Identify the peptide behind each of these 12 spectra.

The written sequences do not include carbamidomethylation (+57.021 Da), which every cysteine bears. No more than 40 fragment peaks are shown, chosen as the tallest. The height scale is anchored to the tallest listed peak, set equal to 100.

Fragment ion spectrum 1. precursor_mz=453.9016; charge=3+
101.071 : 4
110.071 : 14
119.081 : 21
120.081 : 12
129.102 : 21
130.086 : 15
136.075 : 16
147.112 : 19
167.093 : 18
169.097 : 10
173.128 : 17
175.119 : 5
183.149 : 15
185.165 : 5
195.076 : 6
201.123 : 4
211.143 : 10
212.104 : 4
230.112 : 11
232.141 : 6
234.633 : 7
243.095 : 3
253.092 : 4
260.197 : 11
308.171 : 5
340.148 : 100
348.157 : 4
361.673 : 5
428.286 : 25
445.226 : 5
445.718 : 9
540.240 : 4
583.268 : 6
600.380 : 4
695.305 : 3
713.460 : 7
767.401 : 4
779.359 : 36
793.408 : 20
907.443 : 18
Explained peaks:
| m/z | ion |
|---|---|
| 147.112 | y1 |
| 260.197 | y2 |
| 428.286 | y4 |
| 767.401 | y7 |
| 230.112 | b2 |
| 129.102 | y1-H2O |
| 130.086 | y1-NH3 |
| 212.104 | b2-H2O |
| 101.071 | Imm-Q |
| 110.071 | Imm-H |
| 136.075 | Imm-Y |
Call: TQYSLSHDPALK
Posterior probability: 0.90
Competing matches: none
Residues the ladder does not order: T1-Q2, Y3-L5, S6-D8, P9-A10

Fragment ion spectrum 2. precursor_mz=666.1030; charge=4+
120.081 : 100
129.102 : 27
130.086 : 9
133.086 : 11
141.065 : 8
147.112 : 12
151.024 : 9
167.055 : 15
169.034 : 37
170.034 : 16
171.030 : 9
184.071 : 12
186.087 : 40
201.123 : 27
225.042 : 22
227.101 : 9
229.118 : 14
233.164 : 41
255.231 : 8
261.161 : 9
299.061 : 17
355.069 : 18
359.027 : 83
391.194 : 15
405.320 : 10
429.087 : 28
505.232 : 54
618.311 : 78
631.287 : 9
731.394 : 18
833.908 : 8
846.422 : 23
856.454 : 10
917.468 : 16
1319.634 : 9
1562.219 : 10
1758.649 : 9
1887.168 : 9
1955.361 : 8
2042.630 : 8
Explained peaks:
| m/z | ion |
|---|---|
| 391.194 | y3 |
| 505.232 | y4 |
| 618.311 | y5 |
| 731.394 | y6 |
| 846.422 | y7 |
| 186.087 | b2 |
| 120.081 | Imm-F |
Call: ANIDGFLVGGASLKPEFVDIINSRE
Posterior probability: 0.90
Competing matches: none
Residues the ladder does not order: A1-N2, I3-V18, S23-E25

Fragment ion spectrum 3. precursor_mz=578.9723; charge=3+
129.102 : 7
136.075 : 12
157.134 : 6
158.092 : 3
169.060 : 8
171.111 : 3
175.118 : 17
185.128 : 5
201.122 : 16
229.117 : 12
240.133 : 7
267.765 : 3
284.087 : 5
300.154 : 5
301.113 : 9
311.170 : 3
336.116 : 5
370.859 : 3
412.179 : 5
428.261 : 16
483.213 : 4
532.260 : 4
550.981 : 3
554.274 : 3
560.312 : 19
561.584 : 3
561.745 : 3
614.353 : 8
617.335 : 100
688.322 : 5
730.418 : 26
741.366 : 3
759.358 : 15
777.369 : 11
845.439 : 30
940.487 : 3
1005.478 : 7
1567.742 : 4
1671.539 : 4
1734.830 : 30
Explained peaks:
| m/z | ion |
|---|---|
| 175.118 | y1 |
| 560.312 | y5 |
| 617.335 | y6 |
| 730.418 | y7 |
| 845.439 | y8 |
| 777.369 | b7 |
| 1005.478 | b9 |
| 158.092 | y1-NH3 |
| 240.133 | b2-H2O |
| 412.179 | b4-H2O |
| 688.322 | b6-H2O |
| 759.358 | b7-H2O |
| 157.134 | internal LA-CO |
| 171.111 | internal LG |
| 185.128 | internal LA |
| 201.122 | internal ID-CO |
| 229.117 | internal ID |
| 300.154 | internal AID |
| 336.116 | internal GDY |
| 136.075 | Imm-Y |
Call: EKGDYLAIDLGGTNLR
Posterior probability: 0.90
Competing matches: none
Residues the ladder does not order: E1-A7, G12-L15

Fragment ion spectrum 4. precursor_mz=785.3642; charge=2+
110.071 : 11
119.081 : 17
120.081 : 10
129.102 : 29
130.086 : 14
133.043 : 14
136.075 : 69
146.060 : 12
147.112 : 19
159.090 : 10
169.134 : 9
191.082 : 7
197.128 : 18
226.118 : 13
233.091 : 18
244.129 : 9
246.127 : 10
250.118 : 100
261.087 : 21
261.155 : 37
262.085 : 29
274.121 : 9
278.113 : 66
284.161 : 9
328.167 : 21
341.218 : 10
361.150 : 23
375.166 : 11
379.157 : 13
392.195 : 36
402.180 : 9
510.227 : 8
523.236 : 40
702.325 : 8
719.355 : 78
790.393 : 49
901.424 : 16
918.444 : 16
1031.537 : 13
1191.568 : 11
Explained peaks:
| m/z | ion |
|---|---|
| 147.112 | y1 |
| 261.155 | y2 |
| 392.195 | y3 |
| 523.236 | y4 |
| 719.355 | y6 |
| 790.393 | y7 |
| 918.444 | y8 |
| 1031.537 | y9 |
| 1191.568 | y10 |
| 278.113 | b2 |
| 379.157 | b3 |
| 129.102 | y1-H2O |
| 130.086 | y1-NH3 |
| 244.129 | y2-NH3 |
| 375.166 | y3-NH3 |
| 702.325 | y6-NH3 |
| 901.424 | y8-NH3 |
| 261.087 | b2-NH3 |
| 361.150 | b3-H2O |
| 250.118 | a2 |
| 169.134 | internal PV-CO |
| 197.128 | internal PV |
| 246.127 | internal CL-CO |
| 262.085 | internal TC |
| 274.121 | internal CL |
| 328.167 | internal PVM |
| 402.180 | internal CLQ |
| 133.043 | Imm-C(cam) |
| 136.075 | Imm-Y |
Call: NYTCLQAPVMMNK
Posterior probability: 0.99
Competing matches: none
Residues the ladder does not order: N1-Y2, P8-V9

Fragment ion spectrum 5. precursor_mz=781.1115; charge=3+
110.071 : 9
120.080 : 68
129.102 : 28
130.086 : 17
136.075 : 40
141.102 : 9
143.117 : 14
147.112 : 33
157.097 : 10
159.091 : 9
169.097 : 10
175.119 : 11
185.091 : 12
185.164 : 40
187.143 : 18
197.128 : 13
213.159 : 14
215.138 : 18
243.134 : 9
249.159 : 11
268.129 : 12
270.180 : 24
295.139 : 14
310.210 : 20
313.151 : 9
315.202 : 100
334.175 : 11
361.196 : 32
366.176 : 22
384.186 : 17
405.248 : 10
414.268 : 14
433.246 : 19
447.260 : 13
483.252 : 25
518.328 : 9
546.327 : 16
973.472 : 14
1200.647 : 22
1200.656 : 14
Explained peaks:
| m/z | ion |
|---|---|
| 147.112 | y1 |
| 315.202 | y3 |
| 414.268 | y4 |
| 1200.656 | y12 |
| 157.097 | b2 |
| 270.180 | b3 |
| 433.246 | b4 |
| 546.327 | b5 |
| 130.086 | y1-NH3 |
| 129.102 | a2 |
| 405.248 | a4 |
| 518.328 | a5 |
| 310.210 | internal VLP |
| 313.151 | internal PGGT |
| 334.175 | internal GLY |
| 384.186 | internal PGGTA |
| 447.260 | internal GLYI |
| 483.252 | internal PGGTAV |
| 136.075 | Imm-Y |
Call: VGLYIPGGTAVLPSTALM[Oxidation]LGVPAK
Posterior probability: 0.90
Competing matches: none
Residues the ladder does not order: V1-G2, P6-L12, P13-G20, P22-A23

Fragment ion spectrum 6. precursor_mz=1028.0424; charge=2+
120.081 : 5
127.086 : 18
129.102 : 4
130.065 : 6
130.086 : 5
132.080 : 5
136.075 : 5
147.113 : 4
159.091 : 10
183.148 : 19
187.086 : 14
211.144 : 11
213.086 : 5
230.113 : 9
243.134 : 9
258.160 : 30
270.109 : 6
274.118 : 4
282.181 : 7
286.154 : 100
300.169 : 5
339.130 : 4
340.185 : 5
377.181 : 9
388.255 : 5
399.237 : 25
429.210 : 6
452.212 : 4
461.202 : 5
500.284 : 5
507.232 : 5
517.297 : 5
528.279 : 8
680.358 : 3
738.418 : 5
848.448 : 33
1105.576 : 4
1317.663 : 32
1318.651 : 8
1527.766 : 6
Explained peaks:
| m/z | ion |
|---|---|
| 147.113 | y1 |
| 388.255 | y3 |
| 517.297 | y4 |
| 680.358 | y5 |
| 848.448 | y7 |
| 1105.576 | y10 |
| 1317.663 | y12 |
| 286.154 | b2 |
| 399.237 | b3 |
| 528.279 | b4 |
| 738.418 | b6 |
| 129.102 | y1-H2O |
| 130.086 | y1-NH3 |
| 258.160 | a2 |
| 500.284 | a4 |
| 183.148 | internal PL-CO |
| 211.144 | internal PL |
| 213.086 | internal PD |
| 243.134 | internal LE |
| 270.109 | internal PDG |
| 282.181 | internal LPA |
| 300.169 | internal WL |
| 340.185 | internal LEP |
| 429.210 | internal WLE |
| 461.202 | internal PAYE |
| 136.075 | Imm-Y |
| 159.091 | Imm-W |
Call: VWLEPLPDGSLPAYEIQK
Posterior probability: 0.99
Competing matches: none
Residues the ladder does not order: V1-W2, P5-L6, P7-D8, G9-L11, P12-A13, I16-Q17

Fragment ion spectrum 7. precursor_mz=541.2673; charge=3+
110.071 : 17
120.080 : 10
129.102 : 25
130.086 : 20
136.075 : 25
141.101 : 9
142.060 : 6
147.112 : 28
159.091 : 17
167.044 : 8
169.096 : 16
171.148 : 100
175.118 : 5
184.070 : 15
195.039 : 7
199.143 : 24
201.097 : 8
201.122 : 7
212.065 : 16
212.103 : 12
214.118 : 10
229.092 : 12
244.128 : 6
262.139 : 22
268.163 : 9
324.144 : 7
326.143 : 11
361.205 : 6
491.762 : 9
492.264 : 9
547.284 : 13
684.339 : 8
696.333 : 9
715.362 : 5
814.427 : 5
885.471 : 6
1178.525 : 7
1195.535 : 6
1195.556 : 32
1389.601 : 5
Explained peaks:
| m/z | ion |
|---|---|
| 147.112 | y1 |
| 262.139 | y2 |
| 361.205 | y3 |
| 547.284 | y4 |
| 684.339 | y5 |
| 1195.556 | y9 |
| 199.143 | b2 |
| 129.102 | y1-H2O |
| 130.086 | y1-NH3 |
| 244.128 | y2-H2O |
| 1178.525 | y9-NH3 |
| 171.148 | a2 |
| 201.097 | internal NN-CO |
| 212.103 | internal NP |
| 214.118 | internal VN |
| 229.092 | internal NN |
| 324.144 | internal WH |
| 326.143 | internal NNP |
| 110.071 | Imm-H |
| 159.091 | Imm-W |
Call: VVNNPNNWHWVDK
Posterior probability: 0.99
Competing matches: none
Residues the ladder does not order: P5-W8

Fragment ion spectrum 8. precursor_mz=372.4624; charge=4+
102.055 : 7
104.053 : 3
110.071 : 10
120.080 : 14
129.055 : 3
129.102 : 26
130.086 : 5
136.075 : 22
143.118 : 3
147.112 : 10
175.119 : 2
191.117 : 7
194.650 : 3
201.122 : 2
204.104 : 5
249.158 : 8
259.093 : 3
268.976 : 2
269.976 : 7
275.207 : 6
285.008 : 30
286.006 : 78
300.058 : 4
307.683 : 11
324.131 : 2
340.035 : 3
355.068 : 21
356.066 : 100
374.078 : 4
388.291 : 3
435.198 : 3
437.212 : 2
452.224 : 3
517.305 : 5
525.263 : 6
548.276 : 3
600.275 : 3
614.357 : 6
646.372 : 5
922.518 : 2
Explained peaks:
| m/z | ion |
|---|---|
| 147.112 | y1 |
| 275.207 | y2 |
| 388.291 | y3 |
| 194.650 | y3 2+ |
| 646.372 | y5 |
| 922.518 | y7 |
| 452.224 | b4 |
| 129.102 | y1-H2O |
| 130.086 | y1-NH3 |
| 435.198 | b4-NH3 |
| 548.276 | b5-NH3 |
| 102.055 | Imm-E |
| 110.071 | Imm-H |
| 136.075 | Imm-Y |
Call: KADHIYIEEIKK
Posterior probability: 0.99
Competing matches: none
Residues the ladder does not order: K1-H4, Y6-I7

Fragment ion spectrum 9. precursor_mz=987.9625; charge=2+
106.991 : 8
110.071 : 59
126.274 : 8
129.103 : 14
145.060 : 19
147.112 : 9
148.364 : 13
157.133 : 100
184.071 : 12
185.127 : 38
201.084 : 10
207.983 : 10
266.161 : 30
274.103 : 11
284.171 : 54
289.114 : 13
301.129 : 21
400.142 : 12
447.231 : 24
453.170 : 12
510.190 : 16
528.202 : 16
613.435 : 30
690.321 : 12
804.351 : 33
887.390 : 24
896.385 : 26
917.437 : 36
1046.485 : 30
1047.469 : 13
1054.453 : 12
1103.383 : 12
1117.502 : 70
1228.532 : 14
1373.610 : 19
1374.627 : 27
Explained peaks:
| m/z | ion |
|---|---|
| 147.112 | y1 |
| 284.171 | y2 |
| 447.231 | y3 |
| 690.321 | y5 |
| 804.351 | y6 |
| 917.437 | y7 |
| 1046.485 | y8 |
| 1117.502 | y9 |
| 1373.610 | y12 |
| 185.127 | b2 |
| 129.103 | y1-H2O |
| 266.161 | y2-H2O |
| 1228.532 | y10-NH3 |
| 887.390 | y17-NH3 2+ |
| 157.133 | a2 |
| 145.060 | internal GS |
| 201.084 | internal AE |
| 274.103 | internal GSE |
| 289.114 | internal GSGS |
| 301.129 | internal YH |
| 110.071 | Imm-H |
Call: AIGSGSEGAQAELNNEYHK
Posterior probability: 0.90
Competing matches: none
Residues the ladder does not order: A1-I2, G3-E7, G8-Q10, N15-E16

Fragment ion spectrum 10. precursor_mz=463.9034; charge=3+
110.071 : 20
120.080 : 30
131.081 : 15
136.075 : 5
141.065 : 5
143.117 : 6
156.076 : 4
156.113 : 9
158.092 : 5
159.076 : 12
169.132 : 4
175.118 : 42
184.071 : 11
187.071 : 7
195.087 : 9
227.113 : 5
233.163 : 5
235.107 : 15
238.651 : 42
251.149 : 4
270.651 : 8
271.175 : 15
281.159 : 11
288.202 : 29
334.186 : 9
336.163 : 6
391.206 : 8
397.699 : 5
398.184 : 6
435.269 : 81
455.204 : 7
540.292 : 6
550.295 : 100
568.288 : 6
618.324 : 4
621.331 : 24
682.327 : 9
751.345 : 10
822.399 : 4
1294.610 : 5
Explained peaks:
| m/z | ion |
|---|---|
| 175.118 | y1 |
| 288.202 | y2 |
| 435.269 | y3 |
| 550.295 | y4 |
| 621.331 | y5 |
| 822.399 | y8 |
| 398.184 | b3 |
| 455.204 | b4 |
| 568.288 | b5 |
| 682.327 | b7 |
| 158.092 | y1-NH3 |
| 271.175 | y2-NH3 |
| 334.186 | b3-CH4SO |
| 391.206 | b4-CH4SO |
| 751.345 | b8-H2O |
| 540.292 | a5 |
| 131.081 | internal SA-CO |
| 141.065 | internal SA-H2O |
| 159.076 | internal SA |
| 187.071 | internal AD |
| 195.087 | internal HG |
| 251.149 | internal LH |
| 110.071 | Imm-H |
| 120.080 | Imm-F |
Call: M[Oxidation]LHGIGGSADFLR
Posterior probability: 0.99
Competing matches: none
Residues the ladder does not order: M1-H3

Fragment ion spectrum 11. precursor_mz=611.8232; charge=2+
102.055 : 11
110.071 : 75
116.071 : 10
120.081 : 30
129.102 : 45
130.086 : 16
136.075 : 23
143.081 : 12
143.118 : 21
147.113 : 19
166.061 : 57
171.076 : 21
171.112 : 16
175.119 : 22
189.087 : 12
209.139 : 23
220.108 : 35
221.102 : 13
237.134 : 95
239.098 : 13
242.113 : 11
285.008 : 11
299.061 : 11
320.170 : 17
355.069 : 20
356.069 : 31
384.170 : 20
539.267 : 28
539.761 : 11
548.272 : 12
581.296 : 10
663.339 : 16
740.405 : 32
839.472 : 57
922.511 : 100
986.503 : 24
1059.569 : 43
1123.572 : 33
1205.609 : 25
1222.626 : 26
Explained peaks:
| m/z | ion |
|---|---|
| 175.119 | y1 |
| 740.405 | y6 |
| 839.472 | y7 |
| 986.503 | y8 |
| 1123.572 | y9 |
| 237.134 | b2 |
| 384.170 | b3 |
| 922.511 | y8-CH4SO |
| 1059.569 | y9-CH4SO |
| 320.170 | b3-CH4SO |
| 209.139 | a2 |
| 110.071 | Imm-H |
| 120.081 | Imm-F |
Call: VHM[Oxidation]VFASFIR
Posterior probability: 0.99
Competing matches: none
Residues the ladder does not order: F5-I9

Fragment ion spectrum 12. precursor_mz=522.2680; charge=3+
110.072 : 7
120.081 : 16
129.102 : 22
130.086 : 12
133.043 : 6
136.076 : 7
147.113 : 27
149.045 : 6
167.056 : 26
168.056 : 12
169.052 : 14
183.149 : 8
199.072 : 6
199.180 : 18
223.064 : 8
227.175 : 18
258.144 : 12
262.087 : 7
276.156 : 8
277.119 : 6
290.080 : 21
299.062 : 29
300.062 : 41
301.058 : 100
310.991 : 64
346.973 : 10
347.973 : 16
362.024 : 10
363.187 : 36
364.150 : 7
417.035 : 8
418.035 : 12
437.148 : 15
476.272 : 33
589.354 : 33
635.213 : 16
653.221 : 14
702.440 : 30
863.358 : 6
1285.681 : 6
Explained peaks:
| m/z | ion |
|---|---|
| 147.113 | y1 |
| 276.156 | y2 |
| 363.187 | y3 |
| 476.272 | y4 |
| 589.354 | y5 |
| 702.440 | y6 |
| 290.080 | b2 |
| 437.148 | b3 |
| 653.221 | b5 |
| 863.358 | b7 |
| 129.102 | y1-H2O |
| 130.086 | y1-NH3 |
| 258.144 | y2-H2O |
| 635.213 | b5-H2O |
| 133.043 | a1 |
| 262.087 | a2 |
| 364.150 | internal FES |
| 120.081 | Imm-F |
Call: CEFESPLLLLSEK
Posterior probability: 0.99
Competing matches: none
Residues the ladder does not order: C1-E2, E4-S5, P6-L7

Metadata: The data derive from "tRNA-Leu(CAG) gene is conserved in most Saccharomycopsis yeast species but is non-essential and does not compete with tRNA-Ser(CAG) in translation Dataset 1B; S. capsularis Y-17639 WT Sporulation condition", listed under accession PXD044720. The biological source of the sample is Saccharomycopsis capsularis. The proteins had been digested by trypsin. MS/MS acquired on Q Exactive. Processing: isotope clusters collapsed and converted to charge 1; other peaks left as measured.